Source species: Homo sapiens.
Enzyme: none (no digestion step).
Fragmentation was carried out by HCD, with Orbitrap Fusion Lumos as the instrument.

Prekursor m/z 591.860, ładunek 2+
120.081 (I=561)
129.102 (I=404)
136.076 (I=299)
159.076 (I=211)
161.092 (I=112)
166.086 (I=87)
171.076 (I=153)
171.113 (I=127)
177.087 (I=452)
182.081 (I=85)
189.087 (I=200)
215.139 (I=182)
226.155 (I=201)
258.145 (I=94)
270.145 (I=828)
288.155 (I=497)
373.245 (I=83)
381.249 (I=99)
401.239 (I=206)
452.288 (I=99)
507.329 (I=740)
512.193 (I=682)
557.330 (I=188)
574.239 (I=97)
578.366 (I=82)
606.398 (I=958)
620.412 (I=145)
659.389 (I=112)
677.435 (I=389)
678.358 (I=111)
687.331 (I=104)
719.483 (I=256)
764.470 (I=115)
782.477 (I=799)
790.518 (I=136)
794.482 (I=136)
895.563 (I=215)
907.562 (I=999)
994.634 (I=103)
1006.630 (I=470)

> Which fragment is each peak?
177.087 (y2); 557.330 (y6); 782.477 (y8); 895.563 (y9); 994.634 (y10); 189.087 (b2); 288.155 (b3); 401.239 (b4); 794.482 (b8); 907.562 (b9); 1006.630 (b10); 159.076 (y2-H2O); 258.145 (y3-H2O); 764.470 (y8-H2O); 171.076 (b2-H2O); 270.145 (b3-H2O); 161.092 (a2); 373.245 (a4); 171.113 (int VA); 226.155 (int PK); 381.249 (int PALV); 452.288 (int PALVA); 507.329 (int PKPAL); 606.398 (int PKPALV)

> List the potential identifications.
TSVLPKPALVAS
Confidence: 99%
Other candidates: none in contention